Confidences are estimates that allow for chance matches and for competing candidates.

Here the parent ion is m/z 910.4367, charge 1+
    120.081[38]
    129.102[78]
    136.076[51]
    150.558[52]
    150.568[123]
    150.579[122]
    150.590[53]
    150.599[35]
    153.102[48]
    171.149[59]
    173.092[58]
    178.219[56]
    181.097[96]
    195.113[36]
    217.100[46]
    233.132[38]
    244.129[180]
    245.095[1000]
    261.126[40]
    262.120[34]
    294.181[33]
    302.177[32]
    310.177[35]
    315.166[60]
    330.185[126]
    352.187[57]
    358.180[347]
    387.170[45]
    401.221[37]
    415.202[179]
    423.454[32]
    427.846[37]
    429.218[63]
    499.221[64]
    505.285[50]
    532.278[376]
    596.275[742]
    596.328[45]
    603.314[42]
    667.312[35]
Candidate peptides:
#1 TAAAPM(ox)IGY	firm
Modified residues: oxidation on M6 | Theoretical neutral mass: 909.4266 Da | Precursor error: +3.1 ppm | Matched intensity: 49% | Bonds covered: 5 of 8 | Neutral mass: 909.429 Da
Interpreted peaks: 352.187 is y3+ | 499.221 is y4+ | 596.275 is y5+ | 667.312 is y6+ | 173.092 is b2+ | 244.129 is b3+ | 315.166 is b4+ | 532.278 is y5-CH4SO+ | 603.314 is y6-CH4SO+ | 358.180 is int PM(ox)I | 387.170 is int AAPM(ox) | 415.202 is int PM(ox)IG | 429.218 is int APM(ox)I | 136.076 is immonium Y

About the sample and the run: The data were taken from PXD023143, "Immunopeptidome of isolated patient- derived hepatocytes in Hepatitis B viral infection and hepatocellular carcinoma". The specimen is from Homo sapiens. Conditions of this sample: extract: HLA-I bound peptides (immunoprecipitation). A protease was not used on the sample before the peptides were measured. Fragmentation was carried out by HCD, with Orbitrap Fusion Lumos as the instrument.